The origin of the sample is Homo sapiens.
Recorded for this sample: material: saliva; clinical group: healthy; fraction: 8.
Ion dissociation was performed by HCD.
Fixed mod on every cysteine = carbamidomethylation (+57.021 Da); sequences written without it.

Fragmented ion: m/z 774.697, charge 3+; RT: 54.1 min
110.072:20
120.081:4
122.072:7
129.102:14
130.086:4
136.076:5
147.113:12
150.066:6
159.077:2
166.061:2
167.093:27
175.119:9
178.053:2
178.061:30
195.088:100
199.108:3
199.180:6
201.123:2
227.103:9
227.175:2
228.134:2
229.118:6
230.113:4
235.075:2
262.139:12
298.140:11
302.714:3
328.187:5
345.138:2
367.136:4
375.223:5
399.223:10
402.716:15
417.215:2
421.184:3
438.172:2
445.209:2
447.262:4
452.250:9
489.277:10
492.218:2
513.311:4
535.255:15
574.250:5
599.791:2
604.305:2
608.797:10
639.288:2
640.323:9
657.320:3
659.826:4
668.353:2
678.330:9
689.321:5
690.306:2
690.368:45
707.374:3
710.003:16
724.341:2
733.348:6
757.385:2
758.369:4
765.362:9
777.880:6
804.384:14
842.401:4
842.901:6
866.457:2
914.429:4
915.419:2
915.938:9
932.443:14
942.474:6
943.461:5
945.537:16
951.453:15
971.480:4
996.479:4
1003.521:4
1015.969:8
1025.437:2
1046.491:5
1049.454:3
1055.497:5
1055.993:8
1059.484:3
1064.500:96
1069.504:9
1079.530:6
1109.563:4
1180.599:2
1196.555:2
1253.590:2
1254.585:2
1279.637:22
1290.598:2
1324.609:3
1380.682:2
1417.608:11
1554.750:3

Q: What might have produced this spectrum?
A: GHPEAFESSTPLHQAEDSQVR
Confidence in the match: 99%

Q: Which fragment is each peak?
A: [(195.088, "b(2)"), (1064.500, "y(19)^2+"), (167.093, "a(2)"), (1279.637, "y(11)"), (110.072, "imm(H)"), (710.003, "y(19)^3+"), (951.453, "y(17)^2+"), (535.255, "y(9)^2+"), (804.384, "y(7)"), (932.443, "y(8)"), (298.140, "int(PEA)"), (489.277, "y(4)"), (399.223, "int(STPL)"), (1069.504, "y(9)"), (227.103, "int(PE)"), (640.323, "y(11)^2+"), (175.119, "y(1)"), (915.938, "y(16)^2+"), (1055.993, "y(19)-NH3^2+"), (1015.969, "y(18)^2+"), (777.880, "y(14)^2+"), (733.348, "y(6)"), (842.901, "y(15)^2+ M+1"), (1055.497, "y(19)-H2O^2+"), (574.250, "int(PEAFE)"), (842.401, "y(15)^2+"), (120.081, "imm(F)"), (914.429, "y(8)-H2O"), (199.108, "int(TP)"), (1554.750, "y(14)"), (421.184, "b(4)"), (445.209, "int(PEAF)"), (492.218, "b(5)"), (604.305, "y(5)"), (915.419, "y(8)-NH3"), (1254.585, "b(12) M+1"), (228.134, "int(QV)"), (1025.437, "b(10)-H2O"), (1380.682, "y(12)"), (1253.590, "b(12)"), (639.288, "b(6)")]